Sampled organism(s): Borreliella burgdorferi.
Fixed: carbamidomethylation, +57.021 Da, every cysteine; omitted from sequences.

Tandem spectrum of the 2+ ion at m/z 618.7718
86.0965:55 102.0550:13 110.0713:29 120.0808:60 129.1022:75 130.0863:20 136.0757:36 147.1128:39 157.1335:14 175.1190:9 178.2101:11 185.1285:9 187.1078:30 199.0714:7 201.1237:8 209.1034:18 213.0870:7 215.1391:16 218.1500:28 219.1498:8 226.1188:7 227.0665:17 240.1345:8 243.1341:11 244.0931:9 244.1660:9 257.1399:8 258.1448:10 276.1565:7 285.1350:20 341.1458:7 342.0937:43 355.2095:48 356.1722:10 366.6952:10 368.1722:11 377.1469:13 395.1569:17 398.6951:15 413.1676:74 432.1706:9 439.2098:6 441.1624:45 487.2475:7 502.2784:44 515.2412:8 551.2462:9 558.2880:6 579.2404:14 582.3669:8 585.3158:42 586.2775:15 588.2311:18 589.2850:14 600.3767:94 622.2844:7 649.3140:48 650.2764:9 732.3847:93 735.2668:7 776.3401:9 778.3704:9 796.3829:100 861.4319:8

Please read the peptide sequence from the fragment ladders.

Neutral mass 1235.529 Da (precursor m/z 618.7718, 2+).

y fragments, read from the C-terminus, starting with one water and one proton (19.018):
y1 147.1128: +128.0950 = K
y2 218.1500: +71.0372 = A
y3 355.2095: +137.0595 = H
y4 502.2784: +147.0689 = F
y5 649.3140: +147.0356 = M(+15.99)
y6 796.3829: +147.0689 = F
From the last y ion up to MH+: 440.15 = an unresolved gap

Series: b; read from: N-terminus; start: a proton (1.007):
b 227.0665: +226.0592 = an unresolved gap
b 342.0937: +115.0272 = D
b 441.1624: +99.0687 = V
b 588.2311: +147.0687 = F
b 735.2668: +147.0357 = M(+15.99)

These steps get as far as [226.0592 Da]DVFM[Oxidation]FHAK, leaving the gaps open.

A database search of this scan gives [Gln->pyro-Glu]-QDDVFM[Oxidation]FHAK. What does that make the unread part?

226.0592 Da is [Gln->pyro-Glu]-QD, whose residues add up to 226.059.
Peptide mass: 1235.528 Da (calculated).

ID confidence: 99%
Interpreted peaks:
| m/z | ion |
|---|---|
| 110.0713 | immonium H |
| 120.0808 | immonium F |
| 129.1022 | y1-H2O+ |
| 130.0863 | y1-NH3+ |
| 147.1128 | y1+ |
| 199.0714 | a2+ |
| 201.1237 | y2-NH3+ |
| 218.1500 | y2+ |
| 219.1498 | y2+ iso1 |
| 227.0665 | b2+ |
| 342.0937 | b3+ |
| 355.2095 | y3+ |
| 356.1722 | internal-FHA |
| 366.6952 | y6-CH4SO++ |
| 398.6951 | y6++ |
| 413.1676 | a4+ |
| 432.1706 | internal-M[Oxidation]FH |
| 441.1624 | b4+ |
| 502.2784 | y4+ |
| 579.2404 | internal-FM[Oxidation]FH |
| 585.3158 | y5-CH4SO+ |
| 588.2311 | b5+ |
| 649.3140 | y5+ |
| 732.3847 | y6-CH4SO+ |
| 735.2668 | b6+ |
| 796.3829 | y6+ |